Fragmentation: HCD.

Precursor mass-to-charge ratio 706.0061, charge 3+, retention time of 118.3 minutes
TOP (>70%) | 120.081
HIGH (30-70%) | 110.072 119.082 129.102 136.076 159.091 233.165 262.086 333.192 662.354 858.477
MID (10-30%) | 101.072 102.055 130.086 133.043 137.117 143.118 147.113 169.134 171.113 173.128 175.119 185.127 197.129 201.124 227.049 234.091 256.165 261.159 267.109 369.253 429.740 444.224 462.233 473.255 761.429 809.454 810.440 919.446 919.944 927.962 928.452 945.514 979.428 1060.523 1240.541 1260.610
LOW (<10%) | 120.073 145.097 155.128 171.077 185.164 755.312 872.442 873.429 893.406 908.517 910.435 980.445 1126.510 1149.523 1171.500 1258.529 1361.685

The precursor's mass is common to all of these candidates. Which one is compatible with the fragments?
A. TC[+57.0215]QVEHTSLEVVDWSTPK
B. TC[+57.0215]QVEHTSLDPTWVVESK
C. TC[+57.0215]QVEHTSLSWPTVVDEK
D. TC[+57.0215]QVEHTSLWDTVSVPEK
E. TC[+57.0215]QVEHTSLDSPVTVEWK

Select E (TC[+57.0215]QVEHTSLDSPVTVEWK). Matched b and y ion counts: 6 for A, 9 for B, 6 for C, 6 for D and 16 for E.

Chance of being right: 0.99
Fragment matches: 147.113 is y1, 333.192 is y2, 462.233 is y3, 662.354 is y5, 761.429 is y6, 858.477 is y7, 429.740 is y7^2+, 945.514 is y8, 473.255 is y8^2+, 1060.523 is y9, 1361.685 is y12, 927.962 is y16^2+, 262.086 is b2, 755.312 is b6, 1171.500 is b10, 1258.529 is b11, 129.102 is y1-18, 130.086 is y1-17, 444.224 is y3-18, 919.446 is y16-17^2+, 1240.541 is b11-18, 234.091 is a2, 169.134 is int(PV-28), 173.128 is int(SL-28), 197.129 is int(PV), 201.124 is int(SL), 267.109 is int(EH), 101.072 is immonium Q, 102.055 is immonium E, 110.072 is immonium H, 133.043 is immonium C(cam), 159.091 is immonium W, 919.944 is y16-17^2+ iso1